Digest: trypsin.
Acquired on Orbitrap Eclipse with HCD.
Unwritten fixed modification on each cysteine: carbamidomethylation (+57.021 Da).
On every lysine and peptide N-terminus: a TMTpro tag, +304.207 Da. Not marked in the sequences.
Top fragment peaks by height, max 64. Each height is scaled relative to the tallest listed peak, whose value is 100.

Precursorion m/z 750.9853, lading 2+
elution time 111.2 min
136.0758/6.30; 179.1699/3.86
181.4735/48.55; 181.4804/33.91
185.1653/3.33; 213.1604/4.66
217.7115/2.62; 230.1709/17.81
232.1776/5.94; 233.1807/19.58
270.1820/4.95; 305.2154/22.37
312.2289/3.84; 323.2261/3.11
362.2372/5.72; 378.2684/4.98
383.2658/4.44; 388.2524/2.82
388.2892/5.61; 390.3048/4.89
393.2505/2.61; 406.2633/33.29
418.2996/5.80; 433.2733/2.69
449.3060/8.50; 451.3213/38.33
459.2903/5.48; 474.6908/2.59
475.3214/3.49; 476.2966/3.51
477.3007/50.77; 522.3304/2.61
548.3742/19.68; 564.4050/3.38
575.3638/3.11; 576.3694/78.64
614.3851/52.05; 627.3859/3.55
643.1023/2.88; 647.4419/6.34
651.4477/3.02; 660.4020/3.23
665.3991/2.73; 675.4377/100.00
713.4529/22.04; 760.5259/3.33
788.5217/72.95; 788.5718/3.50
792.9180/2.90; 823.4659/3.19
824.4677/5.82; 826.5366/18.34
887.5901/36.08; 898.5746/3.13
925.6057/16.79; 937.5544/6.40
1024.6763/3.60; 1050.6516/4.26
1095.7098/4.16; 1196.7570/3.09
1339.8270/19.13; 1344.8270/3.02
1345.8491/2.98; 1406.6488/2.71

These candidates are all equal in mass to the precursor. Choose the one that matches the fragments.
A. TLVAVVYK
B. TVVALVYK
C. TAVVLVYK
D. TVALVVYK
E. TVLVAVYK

The answer is C. b and y ions matched: 8 for A, 10 for B, 14 for C, 10 for D and 8 for E.

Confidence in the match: high, 99%
Fragment assignments: 675.4377 [b4] | 576.3694 [b3] | 788.5217 [b5] | 614.3851 [y2] | 477.3007 [b2] | 451.3213 [y1] | 887.5901 [b6] | 406.2633 [b1] | 305.2154 [whole tag] | 713.4529 [y3] | 548.3742 [a3] | 826.5366 [y4] | 925.6057 [y5] | 449.3060 [a2] | 647.4419 [a4] | 136.0758 [imm Y] | 459.2903 [b2-H2O] | 378.2684 [a1] | 270.1820 [int(AVV)] | 213.1604 [int(VL)] | 383.2658 [int(AVVL)] | 1050.6516 [b7] | 1095.7098 [y7] | 312.2289 [int(VVL)] | 1024.6763 [y6] | 185.1653 [int(VL-CO)] | 760.5259 [a5]